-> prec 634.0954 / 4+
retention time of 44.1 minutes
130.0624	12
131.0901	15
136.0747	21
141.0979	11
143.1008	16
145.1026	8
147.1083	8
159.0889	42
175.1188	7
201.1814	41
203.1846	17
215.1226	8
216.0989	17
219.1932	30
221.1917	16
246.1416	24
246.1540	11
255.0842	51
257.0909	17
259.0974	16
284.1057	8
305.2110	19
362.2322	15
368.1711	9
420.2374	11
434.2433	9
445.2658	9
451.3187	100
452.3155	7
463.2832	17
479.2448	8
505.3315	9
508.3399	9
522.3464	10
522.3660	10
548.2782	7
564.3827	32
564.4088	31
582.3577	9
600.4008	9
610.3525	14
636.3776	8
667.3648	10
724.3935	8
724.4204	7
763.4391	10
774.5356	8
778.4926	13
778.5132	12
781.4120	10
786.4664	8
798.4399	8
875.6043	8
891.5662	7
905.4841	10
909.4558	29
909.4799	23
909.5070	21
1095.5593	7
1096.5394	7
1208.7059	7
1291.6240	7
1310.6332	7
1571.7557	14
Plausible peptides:
- (+304.21)-GTFGGGQWNTNFALDVIK(+304.21) (prob. 0.99)
PTMs: an iTRAQ 8-plex tag on the N-terminus and an iTRAQ 8-plex tag on K18
Chemical formula: C102[13C]14H177N29[15N]2O32
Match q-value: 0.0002
Precursor neutral mass: 2532.352 Da
Residues the ladder does not order: N9-T10, N11-F12, D15-V16
Annotation:
- imm. W, 159.0889
- intact tag, 305.2110
- b(1), 362.2322
- b(2)-H2O, 445.2658
- y(1), 451.3187
- b(2), 463.2832
- y(2), 564.4088
- a(3), 582.3577
- b(3), 610.3525
- b(4), 667.3648
- b(5), 724.3935
- y(4), 778.4926
- b(6), 781.4120
- y(5), 891.5662
- y(13)^2, 905.4841
- b(7), 909.4799
- b(8), 1095.5593
- b(10), 1310.6332
- b(12), 1571.7557

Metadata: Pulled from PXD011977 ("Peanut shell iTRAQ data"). Organism: Arachis hypogaea. Sample conditions: run type: fraction series; material: shell; extract: high-pH reversed-phase peptide fraction; itraq channels: mixed treatment conditions. Proteolytic enzyme: trypsin. Analysis was carried out on TripleTOF 5600.